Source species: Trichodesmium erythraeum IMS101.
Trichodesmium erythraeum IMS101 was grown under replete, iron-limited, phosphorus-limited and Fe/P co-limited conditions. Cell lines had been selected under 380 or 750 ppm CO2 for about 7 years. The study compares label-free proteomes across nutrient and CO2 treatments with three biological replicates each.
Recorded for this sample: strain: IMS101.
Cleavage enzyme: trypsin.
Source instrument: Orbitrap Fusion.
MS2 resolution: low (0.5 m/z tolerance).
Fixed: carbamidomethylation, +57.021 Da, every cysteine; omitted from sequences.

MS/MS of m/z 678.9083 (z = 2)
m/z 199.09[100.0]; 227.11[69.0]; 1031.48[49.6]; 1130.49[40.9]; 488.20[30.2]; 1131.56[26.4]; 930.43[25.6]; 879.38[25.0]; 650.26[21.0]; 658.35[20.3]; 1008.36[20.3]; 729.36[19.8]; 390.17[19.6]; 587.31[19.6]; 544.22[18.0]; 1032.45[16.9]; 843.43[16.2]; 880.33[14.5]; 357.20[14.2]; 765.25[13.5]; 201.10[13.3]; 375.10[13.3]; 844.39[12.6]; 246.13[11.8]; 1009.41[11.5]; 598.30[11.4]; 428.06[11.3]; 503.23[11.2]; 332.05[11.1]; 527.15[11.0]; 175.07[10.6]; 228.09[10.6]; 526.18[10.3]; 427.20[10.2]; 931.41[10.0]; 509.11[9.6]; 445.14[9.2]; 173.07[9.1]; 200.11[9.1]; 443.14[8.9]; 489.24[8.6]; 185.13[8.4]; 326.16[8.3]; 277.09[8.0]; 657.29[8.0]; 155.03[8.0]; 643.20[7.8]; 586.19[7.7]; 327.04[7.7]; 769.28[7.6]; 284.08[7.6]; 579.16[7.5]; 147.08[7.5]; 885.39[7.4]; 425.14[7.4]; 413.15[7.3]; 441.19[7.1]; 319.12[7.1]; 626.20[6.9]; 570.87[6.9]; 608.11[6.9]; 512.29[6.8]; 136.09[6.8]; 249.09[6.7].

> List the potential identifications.
LIVTSNAAVLEVK
Estimated probability: 0.99

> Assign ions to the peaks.
147.08 y1 | 199.09 a2 | 227.11 b2 | 246.13 y2 | 326.16 b3 | 375.10 y3 | 413.15 y8-H2O^2+ | 427.20 b4 | 488.20 y4 | 489.24 y4 13C | 587.31 y5 | 658.35 y6 | 729.36 y7 | 843.43 y8 | 930.43 y9 | 931.41 y9 13C | 1031.48 y10 | 1032.45 y10 13C | 1130.49 y11 | 1131.56 y11 13C